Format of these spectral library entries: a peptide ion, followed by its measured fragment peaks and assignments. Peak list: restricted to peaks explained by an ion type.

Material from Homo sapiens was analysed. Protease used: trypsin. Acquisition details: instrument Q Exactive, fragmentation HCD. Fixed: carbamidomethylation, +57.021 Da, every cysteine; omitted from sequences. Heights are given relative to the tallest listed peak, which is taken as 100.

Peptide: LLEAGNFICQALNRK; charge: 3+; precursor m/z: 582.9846
129.102 51 y1-H2O
133.043 7 C(cam) immonium
147.112 12 y1
199.181 100 a2
227.175 35 b2
243.109 10 internal AGN
319.140 9 internal GNF
417.256 11 y3
445.236 8 y7++
530.345 11 y4
601.384 17 y5
696.362 8 y12++
729.441 14 y6
808.430 42 y14-H2O++
872.442 10 y7-NH3
889.467 61 y7
1002.551 30 y8
1149.614 12 y9
Estimated confidence: 99%